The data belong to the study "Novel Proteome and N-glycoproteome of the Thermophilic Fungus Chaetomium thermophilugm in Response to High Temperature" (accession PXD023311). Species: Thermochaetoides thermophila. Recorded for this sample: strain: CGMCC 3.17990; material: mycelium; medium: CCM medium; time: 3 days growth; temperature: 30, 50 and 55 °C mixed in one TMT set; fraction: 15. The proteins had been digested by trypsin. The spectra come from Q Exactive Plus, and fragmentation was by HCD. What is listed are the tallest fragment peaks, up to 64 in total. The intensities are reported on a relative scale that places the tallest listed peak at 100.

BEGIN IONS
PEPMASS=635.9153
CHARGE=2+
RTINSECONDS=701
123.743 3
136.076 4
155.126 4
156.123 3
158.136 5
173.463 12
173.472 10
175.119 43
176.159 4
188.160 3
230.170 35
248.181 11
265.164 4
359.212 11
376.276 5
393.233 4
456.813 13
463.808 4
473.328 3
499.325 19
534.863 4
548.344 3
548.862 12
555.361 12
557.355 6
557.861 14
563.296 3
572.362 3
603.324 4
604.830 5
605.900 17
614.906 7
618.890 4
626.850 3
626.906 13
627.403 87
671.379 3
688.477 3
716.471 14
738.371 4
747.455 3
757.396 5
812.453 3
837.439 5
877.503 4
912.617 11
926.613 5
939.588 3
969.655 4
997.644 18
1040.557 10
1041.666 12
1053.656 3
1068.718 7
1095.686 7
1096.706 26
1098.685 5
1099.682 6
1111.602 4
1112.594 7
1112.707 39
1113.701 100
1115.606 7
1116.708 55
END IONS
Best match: (+229.16)-EK(+229.16)PLAVR
Assignment confidence: favoured, 75%
Measured neutral mass: 1269.816 Da
Annotation:
* 175.12 = y1 +R
* 555.36 = y5
* 912.62 = y6 +K(+229.16)
* 456.81 = y6++
* 359.21 = b1 +(+229.16)-E
* 716.47 = b2 +K(+229.16)
* 926.61 = b4 +PL
* 463.81 = b4++
* 997.64 = b5 +A
* 499.33 = b5++
* 1096.71 = b6 +V
* 548.86 = b6++
* 688.48 = a2
* 969.66 = a5
* 1068.72 = a6
* 626.91 = precursor-H2O++
* 627.40 = precursor-NH3++
* 230.17 = cleaved tag